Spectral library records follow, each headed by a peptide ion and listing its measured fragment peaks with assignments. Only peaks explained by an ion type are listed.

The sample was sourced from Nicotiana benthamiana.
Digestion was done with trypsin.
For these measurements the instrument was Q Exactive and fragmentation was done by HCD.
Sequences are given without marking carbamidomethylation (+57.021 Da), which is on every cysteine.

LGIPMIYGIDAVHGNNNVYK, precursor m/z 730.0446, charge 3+
[153.102,27] (b_2-H2O)
[171.113,47] (b_2)
[284.196,18] (b_3)
[310.175,40] (y_2)
[342.184,56] (int(IPM))
[473.232,23] (y_8^2)
[635.651,31] (y_17^3)
[700.851,39] (y_13^2)
[751.364,13] (y_6)
[782.378,100] (y_14^2)
[808.393,44] (y_7)
[838.920,57] (y_15^2)
[839.426,71] (y_15^2 13C)
[895.428,13] (y_16-H2O^2)
[904.446,27] (y_16^2)
[945.458,71] (y_8)
[952.972,53] (y_17^2)
[1044.522,25] (y_9)
[1230.586,28] (y_11)
[1400.694,35] (y_13)
Posterior probability: 0.99